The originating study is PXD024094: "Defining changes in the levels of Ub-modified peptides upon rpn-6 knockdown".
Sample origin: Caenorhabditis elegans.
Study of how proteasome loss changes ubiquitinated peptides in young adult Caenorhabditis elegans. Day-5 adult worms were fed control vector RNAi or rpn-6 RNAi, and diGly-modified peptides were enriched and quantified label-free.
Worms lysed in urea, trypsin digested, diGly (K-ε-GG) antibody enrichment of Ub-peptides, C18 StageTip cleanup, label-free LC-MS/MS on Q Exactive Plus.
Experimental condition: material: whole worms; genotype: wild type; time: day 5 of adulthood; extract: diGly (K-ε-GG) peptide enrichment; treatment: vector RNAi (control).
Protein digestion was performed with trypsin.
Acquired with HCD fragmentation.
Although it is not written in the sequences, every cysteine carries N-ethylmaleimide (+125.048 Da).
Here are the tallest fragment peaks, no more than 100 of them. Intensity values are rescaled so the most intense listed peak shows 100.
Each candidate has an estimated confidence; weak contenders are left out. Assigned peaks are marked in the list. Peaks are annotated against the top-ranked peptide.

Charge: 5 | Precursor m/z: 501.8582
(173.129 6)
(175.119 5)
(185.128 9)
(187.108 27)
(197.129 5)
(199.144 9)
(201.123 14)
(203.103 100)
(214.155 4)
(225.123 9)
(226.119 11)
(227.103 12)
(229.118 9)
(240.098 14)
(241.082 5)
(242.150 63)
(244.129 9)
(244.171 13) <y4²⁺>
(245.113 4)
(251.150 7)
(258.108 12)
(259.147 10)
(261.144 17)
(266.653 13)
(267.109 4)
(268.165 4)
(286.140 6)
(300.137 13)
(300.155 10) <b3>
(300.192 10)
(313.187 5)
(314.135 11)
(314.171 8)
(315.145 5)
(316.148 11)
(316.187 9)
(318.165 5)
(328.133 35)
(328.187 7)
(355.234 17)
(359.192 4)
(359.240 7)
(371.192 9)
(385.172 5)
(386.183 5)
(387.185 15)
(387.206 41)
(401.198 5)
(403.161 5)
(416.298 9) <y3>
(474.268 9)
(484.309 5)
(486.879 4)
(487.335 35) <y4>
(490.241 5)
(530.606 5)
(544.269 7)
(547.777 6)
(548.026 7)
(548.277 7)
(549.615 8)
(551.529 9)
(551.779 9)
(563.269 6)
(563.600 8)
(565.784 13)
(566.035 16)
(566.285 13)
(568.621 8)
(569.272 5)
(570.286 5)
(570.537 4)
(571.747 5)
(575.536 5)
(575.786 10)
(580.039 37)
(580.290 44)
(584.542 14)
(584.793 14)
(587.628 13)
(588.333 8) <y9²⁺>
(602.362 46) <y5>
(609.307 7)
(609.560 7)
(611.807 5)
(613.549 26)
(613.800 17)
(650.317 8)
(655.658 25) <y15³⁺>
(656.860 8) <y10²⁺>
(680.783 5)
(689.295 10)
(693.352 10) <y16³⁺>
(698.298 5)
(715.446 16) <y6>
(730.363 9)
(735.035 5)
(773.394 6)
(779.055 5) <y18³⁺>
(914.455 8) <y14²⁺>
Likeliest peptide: AVEQLHEEQEHSMK[+114.0429]IDALRK
Chance of being right: 0.99
Close rivals: none
Mods: a diglycine remnant of ubiquitin on K14 | Molecular formula: C105H173N33O36S | Intensity explained: 16% | Bond coverage: 11 of 19 | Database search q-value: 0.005 | Protein: Paramyosin (unc-15, P10567) | Organism: Caenorhabditis elegans | Order not fixed by the main ion series: A1-V2, E7-E10, S12-K14, L18-K20